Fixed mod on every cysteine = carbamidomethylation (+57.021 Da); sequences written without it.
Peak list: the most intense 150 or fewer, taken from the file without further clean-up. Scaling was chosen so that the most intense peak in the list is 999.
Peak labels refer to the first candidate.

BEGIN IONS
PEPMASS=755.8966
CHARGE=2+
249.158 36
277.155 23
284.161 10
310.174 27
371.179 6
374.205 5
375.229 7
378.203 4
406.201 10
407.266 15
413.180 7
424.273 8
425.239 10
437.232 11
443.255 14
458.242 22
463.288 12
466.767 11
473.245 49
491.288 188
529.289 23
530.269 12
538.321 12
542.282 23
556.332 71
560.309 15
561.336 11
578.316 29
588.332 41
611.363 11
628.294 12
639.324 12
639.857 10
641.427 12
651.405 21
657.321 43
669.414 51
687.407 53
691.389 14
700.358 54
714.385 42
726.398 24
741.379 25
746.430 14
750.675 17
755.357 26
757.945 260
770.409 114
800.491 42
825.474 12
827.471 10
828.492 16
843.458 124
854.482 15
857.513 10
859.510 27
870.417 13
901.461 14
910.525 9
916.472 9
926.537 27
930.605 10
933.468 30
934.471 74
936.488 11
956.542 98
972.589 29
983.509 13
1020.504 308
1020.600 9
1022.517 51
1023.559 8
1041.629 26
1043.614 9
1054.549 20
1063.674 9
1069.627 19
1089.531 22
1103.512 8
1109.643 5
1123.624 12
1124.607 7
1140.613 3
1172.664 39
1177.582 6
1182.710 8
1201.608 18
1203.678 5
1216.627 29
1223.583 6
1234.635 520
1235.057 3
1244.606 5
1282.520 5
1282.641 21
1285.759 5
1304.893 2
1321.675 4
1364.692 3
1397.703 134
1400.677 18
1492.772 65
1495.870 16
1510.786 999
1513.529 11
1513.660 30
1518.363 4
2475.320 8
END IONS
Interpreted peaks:
y2 +YK 310.174
y5 +EAF 657.321
y6 +L 770.409
y7 +Y 933.468
y8 +S 1020.504
y9 +K(hib) 1234.635
y10 +Y 1397.703
b2 +LY 277.155
b3 +K(hib) 491.288
b4 +S 578.316
b5 +Y 741.379
b6 +L 854.482
b7 +E 983.509
b8 +A 1054.549
b9 +F 1201.608
b10 +Y 1364.692
y5-H2O 639.324
y7-H2O^2 458.242
y9-H2O 1216.627
b4-H2O 560.309
a2 249.158
a3 463.288
p 1510.786
YK(hib)SY internal 628.294
Best hit: LYK(hib)SYLEAFYK, good
Mods: hydroxyisobutyrylation on K3 | Precursor error: +2.1 ppm | Matched intensity: 57% | Bond coverage: 10 of 10 | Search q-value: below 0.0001 | Measured neutral mass: 1509.779 Da | Order taken from the database: none

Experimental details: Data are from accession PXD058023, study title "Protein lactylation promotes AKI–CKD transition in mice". The specimen is from Mus musculus. Sample conditions: material: kidney. Digest: trypsin. Spectra were acquired on timsTOF Pro. These are deconvoluted peaks, so an ion of higher charge, the precursor included, can appear at its 1+ m/z.